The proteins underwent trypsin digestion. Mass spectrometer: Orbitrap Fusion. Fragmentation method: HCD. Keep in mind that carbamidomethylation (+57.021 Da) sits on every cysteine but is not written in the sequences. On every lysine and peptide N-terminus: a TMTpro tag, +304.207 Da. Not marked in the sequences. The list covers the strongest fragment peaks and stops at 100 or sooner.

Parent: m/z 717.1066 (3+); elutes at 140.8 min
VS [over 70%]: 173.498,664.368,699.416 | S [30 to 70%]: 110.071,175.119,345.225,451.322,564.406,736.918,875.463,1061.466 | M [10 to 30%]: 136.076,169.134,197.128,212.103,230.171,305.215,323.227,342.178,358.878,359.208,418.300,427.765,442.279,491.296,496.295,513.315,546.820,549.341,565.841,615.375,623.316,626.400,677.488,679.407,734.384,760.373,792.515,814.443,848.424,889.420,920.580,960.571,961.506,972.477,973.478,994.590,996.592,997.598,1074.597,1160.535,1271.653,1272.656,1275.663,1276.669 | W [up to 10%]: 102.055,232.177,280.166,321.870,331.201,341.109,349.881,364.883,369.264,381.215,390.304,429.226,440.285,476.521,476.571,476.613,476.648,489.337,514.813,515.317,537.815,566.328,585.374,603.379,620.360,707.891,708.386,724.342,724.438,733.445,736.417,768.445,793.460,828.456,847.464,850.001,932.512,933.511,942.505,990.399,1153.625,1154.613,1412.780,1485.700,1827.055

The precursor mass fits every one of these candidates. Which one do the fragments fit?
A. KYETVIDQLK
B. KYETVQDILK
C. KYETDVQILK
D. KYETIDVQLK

Final answer: B, KYETVQDILK.

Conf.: very high, 99%
Ion assignments:
102.055  Imm-E
136.076  Imm-Y
305.215  cleaved tag
369.264  b1 2+
442.279  b2-NH3 2+
451.322  y1
515.317  b3 2+
564.406  y2
565.841  b4 2+
615.375  b5 2+
677.488  y3
679.407  b6 2+
736.918  b7 2+
792.515  y4
793.460  b8 2+
850.001  b9 2+
920.580  y5